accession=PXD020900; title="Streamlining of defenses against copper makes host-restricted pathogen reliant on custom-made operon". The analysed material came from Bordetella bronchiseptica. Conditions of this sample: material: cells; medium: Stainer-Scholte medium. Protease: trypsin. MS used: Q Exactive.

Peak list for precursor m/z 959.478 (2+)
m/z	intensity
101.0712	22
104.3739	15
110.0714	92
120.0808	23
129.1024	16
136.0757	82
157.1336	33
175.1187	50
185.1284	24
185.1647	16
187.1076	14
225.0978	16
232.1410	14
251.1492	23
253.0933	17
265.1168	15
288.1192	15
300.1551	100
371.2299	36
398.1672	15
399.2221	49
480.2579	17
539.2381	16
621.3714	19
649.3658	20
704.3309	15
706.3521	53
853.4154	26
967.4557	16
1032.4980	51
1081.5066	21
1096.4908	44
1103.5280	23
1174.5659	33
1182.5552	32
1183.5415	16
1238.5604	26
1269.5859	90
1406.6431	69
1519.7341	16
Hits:
* ALDVLHSTNNFPEFTGR, 0.99
Modified residues: none | Formula: C85H128N24O27 | Share of listed intensity explained: 65% | Cleavages seen: 13 of 16 | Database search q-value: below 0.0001 | Organism: Bordetella bronchiseptica | Measured neutral mass: 1916.941 Da
Matched peaks: {"y1": 175.1187, "y2": 232.1410, "y4": 480.2579, "y6": 706.3521, "y7": 853.4154, "y8": 967.4557, "y9": 1081.5066, "y10": 1182.5552, "y11": 1269.5859, "y12": 1406.6431, "y13": 1519.7341, "b2": 185.1284, "b3": 300.1551, "b4": 399.2221, "b6": 649.3658, "a2": 157.1336, "a4": 371.2299, "a6": 621.3714, "int. HS": 225.0978, "int. LH": 251.1492, "imm. H": 110.0714, "imm. F": 120.0808}